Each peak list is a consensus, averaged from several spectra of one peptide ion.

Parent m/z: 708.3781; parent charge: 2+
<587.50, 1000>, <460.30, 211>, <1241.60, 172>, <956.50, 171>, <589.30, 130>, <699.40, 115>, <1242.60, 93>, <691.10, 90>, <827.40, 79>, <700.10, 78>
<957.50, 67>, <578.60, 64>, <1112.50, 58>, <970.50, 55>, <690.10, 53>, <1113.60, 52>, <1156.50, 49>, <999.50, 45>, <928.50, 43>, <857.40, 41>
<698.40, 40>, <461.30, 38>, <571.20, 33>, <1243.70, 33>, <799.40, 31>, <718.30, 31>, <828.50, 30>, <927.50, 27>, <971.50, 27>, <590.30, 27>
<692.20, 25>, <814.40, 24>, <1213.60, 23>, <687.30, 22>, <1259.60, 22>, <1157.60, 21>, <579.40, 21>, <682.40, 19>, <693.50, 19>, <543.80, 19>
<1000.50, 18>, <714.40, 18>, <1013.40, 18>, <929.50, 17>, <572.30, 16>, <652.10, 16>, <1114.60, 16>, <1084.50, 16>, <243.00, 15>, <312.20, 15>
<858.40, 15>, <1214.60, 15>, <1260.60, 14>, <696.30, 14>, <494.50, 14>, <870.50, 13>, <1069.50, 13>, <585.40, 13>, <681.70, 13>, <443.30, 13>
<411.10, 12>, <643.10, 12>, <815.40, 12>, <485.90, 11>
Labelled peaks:
460.30 y4
589.30 y5
718.30 y6
587.50 y10^2+
698.40 b6
827.40 b7
956.50 b8
1112.50 b10
1241.60 b11
571.20 y5-18
857.40 y7-17
970.50 y8-17
1156.50 y10-17
799.40 a7
928.50 a8
1213.60 a11
699.40 precursor-18^2+
461.30 y4 isotope
590.30 y5 isotope
828.50 b7 isotope
858.40 y7-17 isotope
957.50 b8 isotope
971.50 y8-17 isotope
1157.60 y10-17 isotope
1242.60 b11 isotope
Possible peptides: {"IESVIREEGVER": 0.99}
PTMs: none; Formula: C59H102N18O22; Calculated monoisotopic mass: 1414.7416 Da; Bond coverage: 6 of 11; Species: Escherichia coli; Order not shown by the fragments: I1-E2, S3-R6, G9-V10

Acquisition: The material is from Escherichia coli. Fragmentation used: CID. Fragment masses are of low resolution, good to about 0.5 m/z.